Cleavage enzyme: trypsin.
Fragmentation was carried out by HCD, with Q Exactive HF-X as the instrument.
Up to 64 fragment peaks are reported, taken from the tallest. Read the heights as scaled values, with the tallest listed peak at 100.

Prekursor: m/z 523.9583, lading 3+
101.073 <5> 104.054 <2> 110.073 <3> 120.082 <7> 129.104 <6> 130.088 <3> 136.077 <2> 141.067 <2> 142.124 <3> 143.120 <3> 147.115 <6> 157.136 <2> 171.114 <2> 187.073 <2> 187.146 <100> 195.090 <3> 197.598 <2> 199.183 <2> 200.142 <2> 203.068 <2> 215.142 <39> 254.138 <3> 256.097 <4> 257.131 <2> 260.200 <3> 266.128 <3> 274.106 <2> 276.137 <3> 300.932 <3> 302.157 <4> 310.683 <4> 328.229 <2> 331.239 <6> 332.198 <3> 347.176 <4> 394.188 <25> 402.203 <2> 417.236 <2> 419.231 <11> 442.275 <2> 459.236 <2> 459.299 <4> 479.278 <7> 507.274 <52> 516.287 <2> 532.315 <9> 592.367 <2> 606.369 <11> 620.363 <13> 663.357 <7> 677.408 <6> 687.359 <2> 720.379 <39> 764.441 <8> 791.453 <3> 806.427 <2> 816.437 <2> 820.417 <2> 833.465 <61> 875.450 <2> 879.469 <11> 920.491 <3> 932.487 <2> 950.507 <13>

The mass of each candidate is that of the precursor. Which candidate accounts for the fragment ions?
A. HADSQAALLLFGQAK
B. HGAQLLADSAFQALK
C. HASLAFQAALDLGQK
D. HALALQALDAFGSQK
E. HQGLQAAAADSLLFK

HGAQLLADSAFQALK, candidate B.

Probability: 0.99
What each peak is: 507.274 is b5; 394.188 is b4; 620.363 is b6; 950.507 is y9; 879.469 is y8; 606.369 is y5; 764.441 is y7; 479.278 is a5; 120.082 is immonium F; 677.408 is y6; 129.104 is y1-H2O; 331.239 is y3; 147.115 is y1; 101.073 is immonium Q; 347.176 is int. AFQ; 256.097 is int. ADS-H2O; 310.683 is b6++; 459.299 is y4; 110.073 is immonium H; 254.138 is b5++; 260.200 is y2; 130.088 is y1-NH3; 195.090 is b2; 266.128 is b3; 932.487 is y9-H2O; 592.367 is a6; 274.106 is int. ADS; 197.598 is b4++; 806.427 is b8; 442.275 is y4-NH3; 875.450 is b9-H2O
Probable second peptide in the scan: TILGMISNAK, 2+, precursor 524.31. Ions: 215.142 is b2; 328.229 is b3; 332.198 is y3; 419.231 is y4; 532.315 is y5; 663.357 is y6; 720.379 is y7; 833.465 is y8